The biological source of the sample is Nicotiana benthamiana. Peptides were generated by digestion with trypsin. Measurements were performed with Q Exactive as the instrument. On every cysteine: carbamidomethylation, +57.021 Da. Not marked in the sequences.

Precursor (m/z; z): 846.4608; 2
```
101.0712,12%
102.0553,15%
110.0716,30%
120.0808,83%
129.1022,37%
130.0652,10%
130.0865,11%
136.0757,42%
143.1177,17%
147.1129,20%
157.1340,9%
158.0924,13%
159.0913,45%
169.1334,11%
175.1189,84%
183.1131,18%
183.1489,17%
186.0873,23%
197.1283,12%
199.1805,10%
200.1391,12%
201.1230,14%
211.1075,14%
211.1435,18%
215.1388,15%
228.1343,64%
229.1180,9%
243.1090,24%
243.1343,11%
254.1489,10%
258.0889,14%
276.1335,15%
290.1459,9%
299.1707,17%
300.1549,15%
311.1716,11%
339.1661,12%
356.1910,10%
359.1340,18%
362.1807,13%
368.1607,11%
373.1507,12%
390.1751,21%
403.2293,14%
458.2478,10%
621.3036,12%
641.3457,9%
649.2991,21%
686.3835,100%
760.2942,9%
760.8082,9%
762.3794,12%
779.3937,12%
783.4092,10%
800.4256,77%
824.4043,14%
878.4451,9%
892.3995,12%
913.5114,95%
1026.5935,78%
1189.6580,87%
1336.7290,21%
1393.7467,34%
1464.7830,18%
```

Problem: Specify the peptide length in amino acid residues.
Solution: The peptide is 15 residues long.

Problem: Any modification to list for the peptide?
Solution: No, none to report.

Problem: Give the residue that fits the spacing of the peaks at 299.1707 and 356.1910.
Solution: Difference 57.0203, in line with glycine (G) (residue mass 57.0215).

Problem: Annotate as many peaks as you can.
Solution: 120.0808 [immonium F] | 136.0757 [immonium Y] | 158.0924 [y1-NH3] | 175.1189 [y1] | 186.0873 [int. NA] | 200.1391 [a2] | 201.1230 [int. LD-CO] | 211.1075 [b2-NH3] | 228.1343 [b2] | 229.1180 [int. LD] | 243.1090 [int. NAG] | 276.1335 [int. AGF] | 290.1459 [y2] | 299.1707 [b3] | 339.1661 [b4-NH3] | 356.1910 [b4] | 368.1607 [int. GFY] | 390.1751 [int. NAGF] | 403.2293 [y3] | 649.2991 [b6-NH3] | 686.3835 [y6] | 762.3794 [b7-NH3] | 800.4256 [y7] | 913.5114 [y8] | 1026.5935 [y9] | 1189.6580 [y10] | 1336.7290 [y11] | 1393.7467 [y12] | 1464.7830 [y13]

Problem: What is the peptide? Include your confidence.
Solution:
1. INAGFYLLNPSVLDR (confident)